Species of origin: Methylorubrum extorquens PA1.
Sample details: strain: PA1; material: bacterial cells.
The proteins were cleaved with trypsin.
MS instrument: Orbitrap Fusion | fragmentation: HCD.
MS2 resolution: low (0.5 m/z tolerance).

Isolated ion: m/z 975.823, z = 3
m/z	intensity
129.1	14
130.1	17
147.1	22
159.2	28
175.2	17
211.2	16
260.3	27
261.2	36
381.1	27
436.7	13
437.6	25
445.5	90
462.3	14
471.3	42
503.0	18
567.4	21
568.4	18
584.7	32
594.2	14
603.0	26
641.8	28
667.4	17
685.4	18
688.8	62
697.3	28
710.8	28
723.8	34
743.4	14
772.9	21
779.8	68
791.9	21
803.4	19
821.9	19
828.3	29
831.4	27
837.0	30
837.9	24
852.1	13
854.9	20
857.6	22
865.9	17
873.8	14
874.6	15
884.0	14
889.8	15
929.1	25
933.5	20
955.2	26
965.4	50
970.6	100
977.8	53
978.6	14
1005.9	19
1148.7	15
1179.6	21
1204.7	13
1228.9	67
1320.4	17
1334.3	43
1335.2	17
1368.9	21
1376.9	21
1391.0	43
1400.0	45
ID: WTSAPRPQLTDDLYNYDYRVPNLK, fairly high
Molecular formula: C133H197N35O40; Monoisotopic mass: 2924.4457 Da; Protein match: Amidinotransferase (gatm, A0A1S1P0T0); Position in protein: 187-210; Taxon: Methylorubrum extorquens; Neutral mass: 2924.447 Da
Ions assigned:
129.1	14	y1-H2O
130.1	17	y1-NH3
147.1	22	y1
159.2	28	Imm-W
175.2	17	unassigned
211.2	16	unassigned
260.3	27	y2
261.2	36	unassigned
381.1	27	unassigned
436.7	13	unassigned
437.6	25	unassigned
445.5	90	y7 2+
462.3	14	unassigned
471.3	42	y4
503.0	18	y8 2+
567.4	21	unassigned
568.4	18	unassigned
584.7	32	y9 2+
594.2	14	unassigned
603.0	26	unassigned
641.8	28	unassigned
667.4	17	unassigned
685.4	18	unassigned
688.8	62	unassigned
697.3	28	unassigned
710.8	28	y17 3+
723.8	34	unassigned
743.4	14	y18 3+
772.9	21	unassigned
779.8	68	y12 2+
791.9	21	unassigned
803.4	19	unassigned
821.9	19	unassigned
828.3	29	unassigned
831.4	27	unassigned
837.0	30	y13 2+
837.9	24	unassigned
852.1	13	unassigned
854.9	20	unassigned
857.6	22	unassigned
865.9	17	unassigned
873.8	14	unassigned
874.6	15	unassigned
884.0	14	unassigned
889.8	15	b22 3+ or y7
929.1	25	unassigned
933.5	20	unassigned
955.2	26	unassigned
965.4	50	unassigned
970.6	100	unassigned
977.8	53	unassigned
978.6	14	unassigned
1005.9	19	unassigned
1148.7	15	unassigned
1179.6	21	unassigned
1204.7	13	unassigned
1228.9	67	unassigned
1320.4	17	unassigned
1334.3	43	unassigned
1335.2	17	unassigned
1368.9	21	unassigned
1376.9	21	unassigned
1391.0	43	unassigned
1400.0	45	unassigned